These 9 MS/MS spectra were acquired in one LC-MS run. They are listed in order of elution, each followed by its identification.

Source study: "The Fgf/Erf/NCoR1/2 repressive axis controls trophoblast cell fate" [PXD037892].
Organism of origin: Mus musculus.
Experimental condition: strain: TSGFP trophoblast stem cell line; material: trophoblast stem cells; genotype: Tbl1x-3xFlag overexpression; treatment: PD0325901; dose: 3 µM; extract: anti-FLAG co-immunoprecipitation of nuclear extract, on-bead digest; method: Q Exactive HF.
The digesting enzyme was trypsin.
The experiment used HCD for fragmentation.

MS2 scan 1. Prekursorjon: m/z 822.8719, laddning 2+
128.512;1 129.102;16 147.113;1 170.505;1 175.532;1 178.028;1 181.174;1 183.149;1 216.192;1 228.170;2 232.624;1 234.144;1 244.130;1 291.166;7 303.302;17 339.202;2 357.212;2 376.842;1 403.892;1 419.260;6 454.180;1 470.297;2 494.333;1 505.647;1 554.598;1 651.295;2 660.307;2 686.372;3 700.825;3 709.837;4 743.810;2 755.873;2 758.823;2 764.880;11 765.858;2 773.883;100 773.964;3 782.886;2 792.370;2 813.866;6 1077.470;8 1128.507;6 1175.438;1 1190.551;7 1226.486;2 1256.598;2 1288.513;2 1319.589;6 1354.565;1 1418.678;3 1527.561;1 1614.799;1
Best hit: KVELSES(+79.97)EEDKGSK
Est. probability: 0.95
Mods: phosphorylation on S7 | Explained intensity: 77% | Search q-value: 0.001 | Source protein: Serine/arginine repetitive matrix protein 1 (Srrm1, Q52KI8) | Protein positions: 457-470
Peak annotations: 129.102: y1-H2O, 147.113: y1, 228.170: b2, 234.144: y2, 244.130: int. DK, 291.166: y3, 339.202: b3-H2O, 357.212: b3, 419.260: y4, 470.297: b4, 660.307: y12-H3PO4 2+, 686.372: b6, 700.825: b13-H3PO4 2+, 709.837: y13-H3PO4 2+, 758.823: y13 2+, 773.883: precursor-H3PO4 2+, 792.370: y7, 813.866: precursor-H2O 2+, 1077.470: y10-H3PO4, 1128.507: b10-H3PO4, 1175.438: y10, 1190.551: y11-H3PO4, 1226.486: b10, 1256.598: b11-H3PO4, 1288.513: y11, 1319.589: y12-H3PO4, 1354.565: b11, 1418.678: y13-H3PO4

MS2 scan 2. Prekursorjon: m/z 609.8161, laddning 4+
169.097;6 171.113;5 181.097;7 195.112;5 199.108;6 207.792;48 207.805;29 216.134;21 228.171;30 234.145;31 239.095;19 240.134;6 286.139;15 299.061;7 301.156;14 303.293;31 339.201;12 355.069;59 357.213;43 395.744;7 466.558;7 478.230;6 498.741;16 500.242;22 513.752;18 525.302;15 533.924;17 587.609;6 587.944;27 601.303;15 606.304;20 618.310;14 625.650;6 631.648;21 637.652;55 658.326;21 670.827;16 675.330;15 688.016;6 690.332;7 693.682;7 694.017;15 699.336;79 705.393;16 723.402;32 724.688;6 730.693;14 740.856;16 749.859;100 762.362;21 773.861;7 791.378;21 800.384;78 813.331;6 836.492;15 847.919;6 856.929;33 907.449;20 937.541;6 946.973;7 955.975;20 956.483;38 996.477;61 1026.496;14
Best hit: VKEPAPTLTTGESKPHSGPGTESK with an M+1 precursor
Est. probability: 0.99
Mods: none | Explained intensity: 70% | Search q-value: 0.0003 | Source protein: Ankyrin repeat domain-containing protein 11 (Ankrd11, E9Q4F7) | Protein positions: 1638-1661
Peak annotations: 169.097: int. PA, 171.113: int. PT-CO, 181.097: int. PT-H2O, 199.108: int. PT, 216.134: y2-H2O, 228.171: b2, 234.145: y2, 339.201: b3-H2O, 357.213: b3, 466.558: y14 3+, 498.741: y10 2+, 500.242: y15 3+, 525.302: b5, 533.924: y16 3+, 606.304: y12 2+, 618.310: y6, 637.652: y19 3+, 670.827: y13 2+, 675.330: y7, 690.332: y14-H2O 2+, 693.682: y21 3+, 694.017: y21 3+ iso1, 699.336: y14 2+, 705.393: b7-H2O, 723.402: b7, 740.856: y15-H2O 2+, 749.859: y15 2+, 762.362: y8, 791.378: y16-H2O 2+, 800.384: y16 2+, 836.492: b8, 847.919: y17-H2O 2+, 856.929: y17 2+, 907.449: y18 2+, 937.541: b9, 946.973: y19-H2O 2+, 955.975: y19 2+, 956.483: y19 2+ iso1, 996.477: y10

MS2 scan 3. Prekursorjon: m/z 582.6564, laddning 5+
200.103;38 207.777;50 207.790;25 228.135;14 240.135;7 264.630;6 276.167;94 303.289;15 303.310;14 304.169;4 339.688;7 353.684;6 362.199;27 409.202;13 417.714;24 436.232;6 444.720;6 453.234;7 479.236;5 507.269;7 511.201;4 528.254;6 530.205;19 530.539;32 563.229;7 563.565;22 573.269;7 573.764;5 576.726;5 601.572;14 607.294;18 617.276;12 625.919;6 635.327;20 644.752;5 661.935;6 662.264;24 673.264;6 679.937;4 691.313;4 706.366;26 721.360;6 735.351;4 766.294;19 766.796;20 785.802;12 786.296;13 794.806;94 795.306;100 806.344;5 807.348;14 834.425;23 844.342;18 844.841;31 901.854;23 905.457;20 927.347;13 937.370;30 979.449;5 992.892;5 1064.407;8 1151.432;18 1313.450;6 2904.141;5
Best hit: VQAHAQAQAQADVGGEGHSHSC(+45.99)YHDTR with an M+3 precursor
Est. probability: 0.99
Mods: methylthio (MMTS) blocking on C22 | Explained intensity: 74% | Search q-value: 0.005 | Source protein: E3 ubiquitin-protein ligase TRIM35 (Trim35, Q8C006) | Protein positions: 375-401
Peak annotations: 200.103: int. QA, 228.135: b2, 264.630: y4 2+, 276.167: y2, 353.684: b7 2+, 409.202: b8-NH3 2+, 417.714: b8 2+, 436.232: b4, 444.720: b9-NH3 2+, 453.234: b9 2+, 507.269: b5, 511.201: y13 3+, 528.254: y4, 530.205: y14 3+, 530.539: y14 3+ iso1, 563.229: y15 3+, 563.565: y15 3+ iso1, 601.572: y16 3+, 635.327: b6, 644.752: y10 2+, 673.264: y11 2+, 691.313: y5, 706.366: b7, 766.294: y13 2+, 766.796: y13 2+ iso1, 785.802: y14-H2O 2+, 786.296: y14-NH3 2+, 794.806: y14 2+, 795.306: y14 2+ iso1, 834.425: b8, 844.342: y15 2+, 844.841: y15 2+ iso1, 901.854: y16 2+, 905.457: b9, 927.347: y7, 937.370: y17 2+, 992.892: y18-NH3 2+, 1064.407: y8, 1151.432: y9

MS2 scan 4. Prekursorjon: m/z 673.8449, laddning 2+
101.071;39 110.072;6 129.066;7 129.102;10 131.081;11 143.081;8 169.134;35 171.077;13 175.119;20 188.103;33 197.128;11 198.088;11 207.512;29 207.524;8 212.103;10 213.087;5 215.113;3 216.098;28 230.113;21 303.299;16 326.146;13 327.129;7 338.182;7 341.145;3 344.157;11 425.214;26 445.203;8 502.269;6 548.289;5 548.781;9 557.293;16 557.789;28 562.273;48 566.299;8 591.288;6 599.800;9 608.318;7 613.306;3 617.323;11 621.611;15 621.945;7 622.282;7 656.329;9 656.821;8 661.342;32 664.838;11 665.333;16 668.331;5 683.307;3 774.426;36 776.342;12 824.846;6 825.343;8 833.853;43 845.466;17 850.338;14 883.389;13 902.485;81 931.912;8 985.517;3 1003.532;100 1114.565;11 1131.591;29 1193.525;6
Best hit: NTQTGALVHSYR
Est. probability: 0.99
Mods: none | Explained intensity: 66% | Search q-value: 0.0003 | Source protein: F-box-like/WD repeat-containing protein TBL1XR1 (Tbl1xr1, Q8BHJ5) | Protein positions: 470-481
Peak annotations: 101.071: Imm-Q, 110.072: Imm-H, 129.066: int. GA, 175.119: y1, 188.103: a2, 198.088: b2-H2O, 212.103: int. TQ-H2O, 216.098: b2, 230.113: int. TQ, 326.146: b3-H2O, 327.129: b3-NH3, 338.182: y2, 344.157: b3, 425.214: y3, 445.203: b4, 502.269: y9 2+, 557.293: y10-H2O 2+, 557.789: y10-NH3 2+, 562.273: y4, 566.299: y10 2+, 661.342: y5, 664.838: precursor-H2O 2+, 665.333: precursor-NH3 2+, 668.331: b7-H2O, 774.426: y6, 845.466: y7, 902.485: y8, 985.517: y9-H2O, 1003.532: y9, 1114.565: y10-NH3, 1131.591: y10

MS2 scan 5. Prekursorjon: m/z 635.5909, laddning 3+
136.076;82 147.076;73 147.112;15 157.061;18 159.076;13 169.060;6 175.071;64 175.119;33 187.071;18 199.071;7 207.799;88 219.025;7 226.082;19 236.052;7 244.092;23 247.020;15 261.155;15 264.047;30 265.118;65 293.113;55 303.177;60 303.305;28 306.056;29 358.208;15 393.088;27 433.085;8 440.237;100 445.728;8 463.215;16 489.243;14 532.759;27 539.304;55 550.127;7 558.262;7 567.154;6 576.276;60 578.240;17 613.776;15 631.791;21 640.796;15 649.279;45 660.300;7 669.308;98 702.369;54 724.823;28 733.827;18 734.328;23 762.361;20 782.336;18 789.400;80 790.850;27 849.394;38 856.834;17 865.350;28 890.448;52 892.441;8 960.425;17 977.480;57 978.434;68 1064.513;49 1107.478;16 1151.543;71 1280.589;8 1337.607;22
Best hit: SSC(+45.99)NEGESSSTSYVHQR with an M+1 precursor
Est. probability: 0.99
Mods: methylthio (MMTS) blocking on C3 | Explained intensity: 72% | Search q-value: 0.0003 | Source protein: MAX gene-associated protein (Mga, A2AWL7) | Protein positions: 1304-1320
Peak annotations: 136.076: Imm-Y, 147.076: a2, 157.061: b2-H2O, 159.076: int. EG-CO, 169.060: int. EG-H2O, 175.071: b2, 175.119: y1, 187.071: int. EG, 226.082: int. NE-H2O, 236.052: int. C(+45.99)N-CO, 244.092: int. NE, 264.047: int. C(+45.99)N, 303.177: y2, 306.056: b3-H2O, 393.088: int. C(+45.99)NE, 440.237: y3, 445.728: y7 2+, 489.243: y8 2+, 532.759: y9 2+, 539.304: y4, 550.127: b5-NH3, 567.154: b5, 576.276: y10 2+, 631.791: y11-H2O 2+, 640.796: y11 2+, 660.300: y12-H2O 2+, 669.308: y12 2+, 702.369: y5, 724.823: y13-H2O 2+, 733.827: y13 2+, 734.328: y13 2+ iso1, 782.336: y14-NH3 2+, 789.400: y6, 790.850: y14 2+, 856.834: y15-NH3 2+, 865.350: y15 2+, 890.448: y7, 977.480: y8, 1064.513: y9, 1151.543: y10, 1280.589: y11, 1337.607: y12

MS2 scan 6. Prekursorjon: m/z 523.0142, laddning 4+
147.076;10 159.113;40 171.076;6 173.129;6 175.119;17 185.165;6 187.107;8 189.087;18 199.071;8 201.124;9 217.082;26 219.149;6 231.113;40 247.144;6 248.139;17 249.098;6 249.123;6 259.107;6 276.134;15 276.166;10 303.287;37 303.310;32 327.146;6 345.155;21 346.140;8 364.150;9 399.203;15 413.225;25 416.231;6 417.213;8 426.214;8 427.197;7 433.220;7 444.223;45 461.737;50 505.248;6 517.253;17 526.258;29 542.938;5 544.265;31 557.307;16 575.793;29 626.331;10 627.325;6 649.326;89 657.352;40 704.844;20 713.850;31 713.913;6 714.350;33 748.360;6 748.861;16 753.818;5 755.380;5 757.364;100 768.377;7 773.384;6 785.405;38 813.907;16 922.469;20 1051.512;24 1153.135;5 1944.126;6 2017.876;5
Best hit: QFSVISEFVEHQIMHTR with an M+1 precursor
Est. probability: 0.99
Mods: none | Explained intensity: 80% | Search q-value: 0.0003 | Source protein: Paternally-expressed gene 3 protein (Peg3, Q3URU2) | Protein positions: 333-349
Peak annotations: 159.113: int. SV-CO, 173.129: int. IS-CO, 175.119: y1, 187.107: int. SV, 189.087: int. SE-CO, 199.071: int. SE-H2O, 201.124: int. IS, 217.082: int. SE, 219.149: int. FV-CO, 247.144: int. FV, 248.139: a2, 259.107: b2-NH3, 276.134: b2, 276.166: y2, 345.155: b3-H2O, 346.140: b3-NH3, 364.150: int. SEF, 413.225: y3, 433.220: y10 3+, 444.223: b4-H2O, 461.737: y7 2+, 505.248: y12 3+, 517.253: y8-H2O 2+, 526.258: y8 2+, 542.938: y13 3+, 544.265: y4, 557.307: b5-H2O, 575.793: y9 2+, 649.326: y10 2+, 657.352: y5, 704.844: y11-H2O 2+, 713.850: y11 2+, 714.350: y11 2+ iso1, 748.360: y12-H2O 2+, 748.861: y12-H2O 2+ iso1, 757.364: y12 2+, 768.377: y6-NH3, 773.384: b7-H2O, 785.405: y6, 813.907: y13 2+, 922.469: y7, 1051.512: y8

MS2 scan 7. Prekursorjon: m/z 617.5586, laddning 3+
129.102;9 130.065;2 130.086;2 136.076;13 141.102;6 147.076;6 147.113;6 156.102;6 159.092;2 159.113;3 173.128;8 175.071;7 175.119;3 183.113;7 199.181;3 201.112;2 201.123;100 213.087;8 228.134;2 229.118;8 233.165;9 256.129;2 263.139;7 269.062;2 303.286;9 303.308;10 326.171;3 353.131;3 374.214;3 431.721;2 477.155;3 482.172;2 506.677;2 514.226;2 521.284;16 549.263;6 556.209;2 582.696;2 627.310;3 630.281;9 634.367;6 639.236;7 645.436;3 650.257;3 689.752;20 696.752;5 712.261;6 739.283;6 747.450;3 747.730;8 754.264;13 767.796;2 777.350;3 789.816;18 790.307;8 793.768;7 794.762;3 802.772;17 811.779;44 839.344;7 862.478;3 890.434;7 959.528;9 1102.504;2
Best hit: DIDDDLEGEVTEEC(+45.99)GK + a calcium ion in place of two protons (+37.947 Da) (site open)
Est. probability: 0.90
Source protein: Poly(U)-binding-splicing factor PUF60 (Puf60, Q3UEB3) | Protein positions: 479-494
Peak annotations: 129.102: y1-H2O, 130.086: y1-NH3, 147.113: y1, 201.123: a2, 229.118: b2, 353.131: y3, 482.172: y4, 582.696: y10 2+, 639.236: y11 2+, 696.752: y12 2+, 712.261: y6, 754.264: y13 2+, 802.772: y14-H2O 2+, 811.779: y14 2+

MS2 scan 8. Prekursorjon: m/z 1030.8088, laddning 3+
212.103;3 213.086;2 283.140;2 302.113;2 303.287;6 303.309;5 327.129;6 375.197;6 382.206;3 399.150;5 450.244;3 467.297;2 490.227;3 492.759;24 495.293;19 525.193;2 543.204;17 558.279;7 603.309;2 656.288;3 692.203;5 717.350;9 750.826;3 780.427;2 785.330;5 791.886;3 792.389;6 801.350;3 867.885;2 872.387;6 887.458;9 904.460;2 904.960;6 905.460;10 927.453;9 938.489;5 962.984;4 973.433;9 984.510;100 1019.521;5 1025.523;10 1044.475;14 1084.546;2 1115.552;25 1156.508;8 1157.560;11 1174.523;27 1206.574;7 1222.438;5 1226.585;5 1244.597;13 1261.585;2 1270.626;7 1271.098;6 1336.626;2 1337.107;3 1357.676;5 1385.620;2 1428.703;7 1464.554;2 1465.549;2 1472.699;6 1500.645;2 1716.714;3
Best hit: LPGQVPSTSASC(+45.99)P(+15.99)NDTDLEMPGLNLDAER with an M+1 precursor
Est. probability: 0.90
Mods: methylthio (MMTS) blocking on C12 and oxidation on P13 | Explained intensity: 58% | Source protein: RNA-binding protein 20 (Rbm20, Q3UQS8) | Protein positions: 958-986
Peak annotations: 283.140: int. PGQ, 375.197: y3, 382.206: int. PGQV, 467.297: a5, 490.227: y4, 492.759: y9 2+, 495.293: b5, 558.279: y10 2+, 603.309: y5, 717.350: y6, 780.427: b8, 887.458: y8, 938.489: b10, 984.510: y9, 1025.523: b11, 1115.552: y10, 1156.508: b12-H2O, 1174.523: b12, 1226.585: y11-H2O, 1244.597: y11, 1357.676: y12, 1472.699: y13

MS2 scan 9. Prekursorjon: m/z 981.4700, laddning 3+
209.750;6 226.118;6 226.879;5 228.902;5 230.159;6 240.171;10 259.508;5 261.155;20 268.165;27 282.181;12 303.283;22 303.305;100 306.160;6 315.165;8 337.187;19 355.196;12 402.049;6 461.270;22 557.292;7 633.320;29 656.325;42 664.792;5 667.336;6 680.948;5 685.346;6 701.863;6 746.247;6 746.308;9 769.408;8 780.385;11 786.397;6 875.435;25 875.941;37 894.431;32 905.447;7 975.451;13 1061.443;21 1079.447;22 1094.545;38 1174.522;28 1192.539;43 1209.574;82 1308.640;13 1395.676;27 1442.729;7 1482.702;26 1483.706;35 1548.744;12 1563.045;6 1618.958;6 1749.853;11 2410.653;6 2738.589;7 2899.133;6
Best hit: LATAAEQTC(+45.99)SGLPGLSSVDISNFGDSINK with an M+1 precursor
Est. probability: 0.99
Mods: methylthio (MMTS) blocking on C9 | Explained intensity: 64% | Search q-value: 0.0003 | Source protein: Proliferation marker protein Ki-67 (Mki67, E9PVX6) | Protein positions: 427-455
Peak annotations: 261.155: y2, 268.165: b3-H2O, 315.165: int. ISN, 355.196: int. SGLP, 461.270: y4, 557.292: b6, 633.320: y6, 667.336: b7-H2O, 685.346: b7, 780.385: y7, 786.397: b8, 875.435: y17 2+, 875.941: y17 2+ iso1, 894.431: y8, 975.451: precursor-NH3 3+, 1061.443: b11-H2O, 1079.447: b11, 1094.545: y10, 1174.522: b12-H2O, 1192.539: b12, 1209.574: y11, 1308.640: y12, 1395.676: y13, 1482.702: y14, 1483.706: y14 iso1, 1749.853: y17